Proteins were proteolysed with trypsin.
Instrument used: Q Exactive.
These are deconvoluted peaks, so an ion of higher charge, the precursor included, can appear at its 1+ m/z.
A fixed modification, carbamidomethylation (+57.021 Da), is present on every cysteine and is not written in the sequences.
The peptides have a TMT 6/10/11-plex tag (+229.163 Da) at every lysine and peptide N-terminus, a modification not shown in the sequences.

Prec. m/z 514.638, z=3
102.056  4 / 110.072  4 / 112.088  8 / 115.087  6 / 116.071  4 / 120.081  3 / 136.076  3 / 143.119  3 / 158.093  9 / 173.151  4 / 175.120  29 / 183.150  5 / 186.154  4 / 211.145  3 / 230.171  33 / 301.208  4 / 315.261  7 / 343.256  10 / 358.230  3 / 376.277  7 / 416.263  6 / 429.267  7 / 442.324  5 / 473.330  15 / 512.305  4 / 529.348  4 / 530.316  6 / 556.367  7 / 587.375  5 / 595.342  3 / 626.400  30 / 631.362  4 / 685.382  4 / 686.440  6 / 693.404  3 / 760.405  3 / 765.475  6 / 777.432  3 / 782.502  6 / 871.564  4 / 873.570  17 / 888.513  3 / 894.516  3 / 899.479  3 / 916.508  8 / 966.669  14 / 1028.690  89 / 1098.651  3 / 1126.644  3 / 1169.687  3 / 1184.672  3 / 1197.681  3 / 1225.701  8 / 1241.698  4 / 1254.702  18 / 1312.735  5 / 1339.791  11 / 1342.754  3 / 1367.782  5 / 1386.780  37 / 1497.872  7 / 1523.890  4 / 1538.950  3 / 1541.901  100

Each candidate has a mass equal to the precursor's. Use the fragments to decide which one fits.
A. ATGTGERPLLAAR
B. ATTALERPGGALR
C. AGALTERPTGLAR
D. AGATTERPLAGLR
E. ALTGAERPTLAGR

D (AGATTERPLAGLR). Totals of matched b and y ions: 5 for A, 7 for B, 9 for C, 18 for D and 6 for E.

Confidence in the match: 0.99
Fragment matches: 175.12 is y1, 416.26 is y4, 529.35 is y5, 626.40 is y6, 782.50 is y7, 1184.67 is y11, 1241.70 is y12, 301.21 is b1, 358.23 is b2, 429.27 is b3, 530.32 is b4, 631.36 is b5, 760.41 is b6, 916.51 is b7, 1126.64 is b9, 1197.68 is b10, 1254.70 is b11, 1367.78 is b12, 158.09 is y1-NH3, 765.48 is y7-NH3, 894.52 is y8-NH3, 512.31 is b4-H2O, 899.48 is b7-NH3, 888.51 is a7, 1098.65 is a9, 1169.69 is a10, 1339.79 is a12, 1541.90 is precursor, 102.06 is E immonium, 112.09 is R-NH3 immonium, 230.17 is intact tag